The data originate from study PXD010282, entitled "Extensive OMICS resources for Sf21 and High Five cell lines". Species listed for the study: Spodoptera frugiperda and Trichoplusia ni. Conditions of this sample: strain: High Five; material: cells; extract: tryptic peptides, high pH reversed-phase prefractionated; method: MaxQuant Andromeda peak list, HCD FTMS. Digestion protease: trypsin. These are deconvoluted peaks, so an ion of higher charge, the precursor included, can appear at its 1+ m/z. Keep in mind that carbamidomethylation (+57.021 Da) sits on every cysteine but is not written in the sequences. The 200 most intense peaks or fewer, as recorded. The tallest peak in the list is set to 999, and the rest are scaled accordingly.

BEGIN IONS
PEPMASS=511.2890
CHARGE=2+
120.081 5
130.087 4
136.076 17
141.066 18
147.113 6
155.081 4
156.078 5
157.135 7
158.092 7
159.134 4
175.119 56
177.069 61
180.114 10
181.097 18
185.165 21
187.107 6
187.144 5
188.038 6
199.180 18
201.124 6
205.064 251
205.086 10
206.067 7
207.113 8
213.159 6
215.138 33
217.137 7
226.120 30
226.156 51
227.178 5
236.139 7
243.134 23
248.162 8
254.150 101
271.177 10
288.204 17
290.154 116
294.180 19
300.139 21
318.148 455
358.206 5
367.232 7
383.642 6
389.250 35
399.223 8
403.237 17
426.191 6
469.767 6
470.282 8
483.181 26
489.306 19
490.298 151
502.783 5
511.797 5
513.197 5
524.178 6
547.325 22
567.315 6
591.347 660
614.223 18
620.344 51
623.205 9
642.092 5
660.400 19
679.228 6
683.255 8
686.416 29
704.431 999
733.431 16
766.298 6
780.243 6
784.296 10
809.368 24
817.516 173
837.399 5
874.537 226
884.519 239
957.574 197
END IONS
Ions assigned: 704.431 is y6; 591.347 is y5; 318.148 is b3; 205.064 is b2; 874.537 is y8; 817.516 is y7; 490.298 is y4; 290.154 is a3; 254.150 is b3-CH4SO; 177.069 is a2; 175.119 is y1; 389.250 is y3; 215.138 is int IT; 686.416 is y6-H2O; 300.139 is b3-H2O; 141.066 is b2-CH4SO; 199.180 is int LI-CO; 288.204 is y2; 271.177 is y2-NH3; 206.067 is b2 isotope; 158.092 is y1-NH3; 367.232 is b4-CH4SO; 187.144 is int IT-CO; 227.178 is int LI
Putative peptide: M[+15.9949]GLITTTIR (high)
Molecular formula: C43H80N12O14S
Theoretical neutral mass: 1020.5638 Da
Error: -0.3 ppm
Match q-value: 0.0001
From protein: peptidyl-tRNA hydrolase (LOC113502996, A0A7E5WIN9)
Taxon: Trichoplusia ni
Neutral mass: 1020.563 Da
Order not fixed by the main ion series: none